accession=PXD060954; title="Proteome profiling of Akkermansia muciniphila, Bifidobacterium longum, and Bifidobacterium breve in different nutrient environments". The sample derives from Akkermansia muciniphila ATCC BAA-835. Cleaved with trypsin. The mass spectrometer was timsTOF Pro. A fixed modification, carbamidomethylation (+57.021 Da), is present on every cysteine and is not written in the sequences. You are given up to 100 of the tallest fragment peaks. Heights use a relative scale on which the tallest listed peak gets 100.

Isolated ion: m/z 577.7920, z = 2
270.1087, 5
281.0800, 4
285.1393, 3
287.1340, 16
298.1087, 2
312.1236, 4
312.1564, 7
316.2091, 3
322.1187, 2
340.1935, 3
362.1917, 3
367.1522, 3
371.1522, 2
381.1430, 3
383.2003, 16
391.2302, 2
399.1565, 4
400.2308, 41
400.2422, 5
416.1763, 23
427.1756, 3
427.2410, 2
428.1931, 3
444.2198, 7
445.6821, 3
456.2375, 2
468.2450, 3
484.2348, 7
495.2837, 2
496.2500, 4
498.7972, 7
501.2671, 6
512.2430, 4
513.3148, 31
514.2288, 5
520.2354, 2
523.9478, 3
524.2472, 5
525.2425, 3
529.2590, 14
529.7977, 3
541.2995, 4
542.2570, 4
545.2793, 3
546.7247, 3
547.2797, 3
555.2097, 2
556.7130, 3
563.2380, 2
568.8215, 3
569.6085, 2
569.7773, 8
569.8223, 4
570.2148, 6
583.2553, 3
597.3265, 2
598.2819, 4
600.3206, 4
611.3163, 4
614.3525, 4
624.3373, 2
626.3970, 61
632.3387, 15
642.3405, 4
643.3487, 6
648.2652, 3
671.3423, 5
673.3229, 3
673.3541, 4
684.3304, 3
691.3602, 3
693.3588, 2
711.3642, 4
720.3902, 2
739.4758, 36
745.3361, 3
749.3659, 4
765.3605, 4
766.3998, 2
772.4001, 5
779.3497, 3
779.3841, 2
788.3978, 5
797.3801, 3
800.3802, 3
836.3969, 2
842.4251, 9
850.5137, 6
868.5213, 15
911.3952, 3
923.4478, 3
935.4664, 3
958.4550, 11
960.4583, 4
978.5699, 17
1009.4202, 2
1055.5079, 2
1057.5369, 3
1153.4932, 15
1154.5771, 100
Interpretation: PVDATNIPDGR (confidence 75%)
Peak identities: b3 (312.1564); y4 (444.2198); b5 (484.2348); y10^2+ (529.2590); b6 (598.2819); y6 (671.3423); b7-H2O (693.3588); b7 (711.3642); y7 (772.4001); b9 (923.4478); y9 (958.4550); y10 (1057.5369); prec (1154.5771)